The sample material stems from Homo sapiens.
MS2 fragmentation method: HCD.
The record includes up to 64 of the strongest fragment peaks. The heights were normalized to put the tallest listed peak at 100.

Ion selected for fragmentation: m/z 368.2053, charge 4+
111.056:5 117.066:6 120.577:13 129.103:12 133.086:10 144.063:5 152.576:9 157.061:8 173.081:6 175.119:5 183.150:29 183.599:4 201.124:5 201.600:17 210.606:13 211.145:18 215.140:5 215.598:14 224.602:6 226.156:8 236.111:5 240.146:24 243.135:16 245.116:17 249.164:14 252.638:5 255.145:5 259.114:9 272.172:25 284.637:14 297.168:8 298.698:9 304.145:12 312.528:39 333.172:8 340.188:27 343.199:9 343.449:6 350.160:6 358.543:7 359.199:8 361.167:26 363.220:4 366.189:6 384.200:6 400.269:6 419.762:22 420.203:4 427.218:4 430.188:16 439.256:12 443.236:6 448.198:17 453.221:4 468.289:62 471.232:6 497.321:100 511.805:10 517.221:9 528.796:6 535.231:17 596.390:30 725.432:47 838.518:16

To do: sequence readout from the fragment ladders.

For precursor m/z 368.2053 and charge 4+: neutral mass 1468.792 Da.

y series, C-terminal end first, starting from the mass of water plus a proton (19.018):
y1 175.119: +156.101 = R
y2 272.172: +97.053 = P
y3 400.269: +128.097 = K
y4 497.321: +97.052 = P
y5 596.390: +99.069 = V
y6 725.432: +129.042 = E
y7 838.518: +113.086 = L/I
Step from the final y ion to the whole peptide (MH+): 631.28 = a gap that this step does not resolve

Starting from a proton (1.007), the b series reads from the N-terminus:
b2 304.145: +303.138 = a gap that could be M(+15.99) + R
b3 361.167: +57.022 = G
b4 448.198: +87.031 = S
b5 535.231: +87.033 = S

Joining the ladders at b 535.231 and y 838.518: 97.06 = P

These singly charged ions give only part of the sequence: [303.138 Da]GSSPLEVPKPR. Leu and Ile weigh the same, so both are written L.

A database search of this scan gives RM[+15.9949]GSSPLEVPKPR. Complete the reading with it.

RM[+15.9949] accounts for the 303.138 gap (calc. 303.137).
Total: 1468.782 Da calculated, 1468.792 Da from the precursor.

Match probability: 0.99
Marked peaks: 144.063: b2-17(2+), 152.576: b2(2+), 175.119: y1, 183.150: int(PL-28), 211.145: int(PL), 215.140: int(LE-28), 215.598: b4-18(2+), 224.602: b4(2+), 226.156: int(PK), 240.146: b2-64, 243.135: int(LE), 249.164: y4(2+), 255.145: y2-17, 259.114: b5-18(2+), 272.172: y2, 297.168: b3-64, 298.698: y5(2+), 304.145: b2, 312.528: y8(3+), 333.172: a3, 340.188: int(PLE), 361.167: b3, 363.220: y6(2+), 384.200: b4-64, 400.269: y3, 419.762: y7(2+), 420.203: a4, 427.218: int(SPLE), 430.188: b4-18, 439.256: int(PLEV), 448.198: b4, 468.289: y8(2+), 471.232: b5-64, 497.321: y4, 511.805: y9(2+), 517.221: b5-18, 535.231: b5, 596.390: y5, 725.432: y6, 838.518: y7